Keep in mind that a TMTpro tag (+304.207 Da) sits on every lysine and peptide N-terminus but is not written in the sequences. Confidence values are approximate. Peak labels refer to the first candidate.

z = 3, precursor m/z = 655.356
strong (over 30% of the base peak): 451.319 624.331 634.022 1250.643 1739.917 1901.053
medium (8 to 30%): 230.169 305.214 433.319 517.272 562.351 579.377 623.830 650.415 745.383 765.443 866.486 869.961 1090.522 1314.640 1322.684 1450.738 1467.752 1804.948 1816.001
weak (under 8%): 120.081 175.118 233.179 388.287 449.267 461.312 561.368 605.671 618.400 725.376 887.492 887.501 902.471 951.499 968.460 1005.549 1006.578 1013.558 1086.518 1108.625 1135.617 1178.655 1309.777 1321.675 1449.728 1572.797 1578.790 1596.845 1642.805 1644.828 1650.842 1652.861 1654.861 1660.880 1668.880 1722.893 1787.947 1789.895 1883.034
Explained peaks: 451.319 y1; 579.377 y2; 650.415 y3; 765.443 y4; 866.486 y5; 1013.558 y6; 461.312 b1; 951.499 b5; 1314.640 b8; 561.368 y2-H2O; 562.351 y2-NH3; 887.501 b5-CH4SO; 1135.617 b7-CH4SO; 1250.643 b8-CH4SO; 1321.675 b9-CH4SO; 1449.728 b10-CH4SO; 433.319 a1; 634.022 precursor-CH4SO³⁺; 120.081 imm. F; 305.214 cleaved tag; 1322.684 b9-CH4SO iso1
Sequence: RM(+15.99)QSQFTDAQK
Estimated confidence: 0.99
PTMs: oxidation on M2
Chemical formula: C71[13C]14H140N20[15N]4O26S
Calculated monoisotopic mass: 1963.0442 Da
Intensity explained: 37%
Bonds covered: 7 of 10
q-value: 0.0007
Precursor neutral mass: 1963.046 Da
Residues whose order the peaks leave open: M2-Q5

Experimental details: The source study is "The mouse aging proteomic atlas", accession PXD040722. The biological source of the sample is Mus musculus. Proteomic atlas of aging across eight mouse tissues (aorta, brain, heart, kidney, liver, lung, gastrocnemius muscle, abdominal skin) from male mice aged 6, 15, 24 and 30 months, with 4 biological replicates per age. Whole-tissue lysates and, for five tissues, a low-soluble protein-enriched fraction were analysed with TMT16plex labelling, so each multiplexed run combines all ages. Enzyme: trypsin. The mass spectrometer used for acquisition was Orbitrap Fusion Lumos.